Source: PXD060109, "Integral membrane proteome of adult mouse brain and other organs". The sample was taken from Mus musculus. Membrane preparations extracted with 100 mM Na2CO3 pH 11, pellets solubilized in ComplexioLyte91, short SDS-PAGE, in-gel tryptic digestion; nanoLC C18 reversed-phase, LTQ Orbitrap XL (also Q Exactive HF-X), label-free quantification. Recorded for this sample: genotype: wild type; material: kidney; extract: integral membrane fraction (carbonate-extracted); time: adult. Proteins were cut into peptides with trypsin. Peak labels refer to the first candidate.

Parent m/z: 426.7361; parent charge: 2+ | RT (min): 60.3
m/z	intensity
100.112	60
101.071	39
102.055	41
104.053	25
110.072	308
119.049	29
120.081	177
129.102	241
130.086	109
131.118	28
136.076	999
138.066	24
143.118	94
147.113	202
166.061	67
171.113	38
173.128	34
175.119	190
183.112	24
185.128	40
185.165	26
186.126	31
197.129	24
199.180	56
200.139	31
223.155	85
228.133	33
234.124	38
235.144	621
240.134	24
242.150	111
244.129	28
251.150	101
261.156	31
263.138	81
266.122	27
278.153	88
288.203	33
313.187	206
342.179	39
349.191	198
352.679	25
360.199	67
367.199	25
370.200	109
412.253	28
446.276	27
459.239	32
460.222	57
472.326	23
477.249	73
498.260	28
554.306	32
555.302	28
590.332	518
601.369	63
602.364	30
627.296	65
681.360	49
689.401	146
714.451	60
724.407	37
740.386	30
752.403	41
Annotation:
147.11  y(1)
278.15  y(2)
349.19  y(3)
477.25  y(4)
590.33  y(5)
689.40  y(6)
263.14  b(2)
129.10  y(1)-H2O
130.09  y(1)-NH3
459.24  y(4)-H2O
460.22  y(4)-NH3
235.14  a(2)
242.15  internal LQ
313.19  internal LQA
412.25  internal VLQA
101.07  Imm-Q
104.05  Imm-M
136.08  Imm-Y
First choice: YVLQAMK, high, 99%
Mods: none
Chemical formula: C39H65N9O10S
Error: +0.2 ppm
Backbone bonds with an ion: 6 of 6
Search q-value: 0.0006
Protein match: Mitochondrial import inner membrane translocase subunit TIM14 (Dnajc19, Q9CQV7)
Position in protein: 21-27
Species: Mus musculus
Neutral mass: 851.458 Da
Residues whose order the peaks leave open: none